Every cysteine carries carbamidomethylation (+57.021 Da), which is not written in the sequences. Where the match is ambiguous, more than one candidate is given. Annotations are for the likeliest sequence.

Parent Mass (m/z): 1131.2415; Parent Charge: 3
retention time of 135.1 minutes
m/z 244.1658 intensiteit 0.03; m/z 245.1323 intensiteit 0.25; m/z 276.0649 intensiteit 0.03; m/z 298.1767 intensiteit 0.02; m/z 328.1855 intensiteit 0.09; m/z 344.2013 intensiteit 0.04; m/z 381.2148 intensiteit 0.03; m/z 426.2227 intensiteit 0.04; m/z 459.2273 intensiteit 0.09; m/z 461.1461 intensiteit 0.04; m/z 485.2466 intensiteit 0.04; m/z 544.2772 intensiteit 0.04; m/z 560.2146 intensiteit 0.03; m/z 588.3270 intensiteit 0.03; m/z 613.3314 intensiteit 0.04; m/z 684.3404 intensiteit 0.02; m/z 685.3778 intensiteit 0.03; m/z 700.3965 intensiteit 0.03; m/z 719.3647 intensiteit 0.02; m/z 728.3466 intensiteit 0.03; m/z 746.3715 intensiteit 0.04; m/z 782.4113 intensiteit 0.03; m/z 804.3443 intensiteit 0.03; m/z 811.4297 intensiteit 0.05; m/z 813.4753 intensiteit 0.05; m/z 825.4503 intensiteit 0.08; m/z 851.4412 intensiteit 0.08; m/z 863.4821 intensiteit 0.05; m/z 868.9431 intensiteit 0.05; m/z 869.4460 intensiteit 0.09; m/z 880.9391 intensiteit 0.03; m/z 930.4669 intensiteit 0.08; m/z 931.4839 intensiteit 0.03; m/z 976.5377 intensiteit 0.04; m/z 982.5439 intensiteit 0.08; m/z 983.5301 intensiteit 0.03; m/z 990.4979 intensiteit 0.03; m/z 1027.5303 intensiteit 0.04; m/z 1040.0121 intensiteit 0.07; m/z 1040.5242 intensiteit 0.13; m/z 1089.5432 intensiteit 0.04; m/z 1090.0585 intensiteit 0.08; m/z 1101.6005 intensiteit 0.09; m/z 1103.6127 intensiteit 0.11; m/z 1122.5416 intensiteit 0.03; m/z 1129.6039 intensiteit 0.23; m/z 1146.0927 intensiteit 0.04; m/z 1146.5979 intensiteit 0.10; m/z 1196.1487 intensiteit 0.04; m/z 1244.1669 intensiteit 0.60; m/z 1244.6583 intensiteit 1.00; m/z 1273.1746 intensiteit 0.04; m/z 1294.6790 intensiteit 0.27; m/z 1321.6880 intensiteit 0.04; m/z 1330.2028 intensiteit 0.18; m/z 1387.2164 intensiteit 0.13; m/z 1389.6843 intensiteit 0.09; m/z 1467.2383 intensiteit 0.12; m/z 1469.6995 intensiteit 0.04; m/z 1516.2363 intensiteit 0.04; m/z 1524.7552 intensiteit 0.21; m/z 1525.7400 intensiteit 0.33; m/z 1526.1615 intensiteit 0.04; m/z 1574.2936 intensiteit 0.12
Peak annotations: {"245.1323": "b2", "298.1767": "internal TPV", "328.1855": "internal IVD", "344.2013": "b3", "459.2273": "b4", "461.1461": "internal DCNA", "804.3443": "b7", "811.4297": "y14 2+", "868.9431": "y15 2+", "869.4460": "y15 2+ isotope", "990.4979": "y17 2+", "1040.0121": "y18 2+", "1089.5432": "y19 2+", "1146.0927": "y20 2+", "1146.5979": "y20 2+ isotope", "1244.1669": "y22 2+", "1244.6583": "y22 2+ isotope", "1294.6790": "y23 2+", "1321.6880": "y24-NH3 2+", "1330.2028": "y24 2+", "1387.2164": "y25 2+", "1467.2383": "y26 2+", "1516.2363": "y27-NH3 2+", "1524.7552": "y27 2+", "1574.2936": "y28 2+"}
Likeliest peptide: MIVDCNATPVLVVQDDRLTQSMCLVGSTLR (highly likely, 90%)
Modifications: only the fixed ones
Molecular formula: C141H243N41O47S4
Theoretical neutral mass: 3390.6768 Da
Precursor error: +7.6 ppm
Cleavages seen: 13 of 29
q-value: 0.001
Observed mass: 3390.703 Da
Order not shown by the fragments: M1-I2, P9-V10, Q14-D15, R17-R30

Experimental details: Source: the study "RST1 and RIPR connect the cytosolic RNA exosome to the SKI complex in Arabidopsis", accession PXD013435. The sample material stems from Arabidopsis thaliana. Co-immunoprecipitation proteomics in Arabidopsis flower buds to identify partners of the cytosolic RNA exosome. GFP-tagged RST1, RIPR, RRP41, RRP45B/CER7 and RRP45A were used as baits, compared with control IPs (wild type or free GFP with anti-GFP antibodies, and anti-HA IPs). Conditions of this sample: strain: Col-0; material: flower buds. enzyme=trypsin. The experiment used Q Exactive as its mass spectrometer.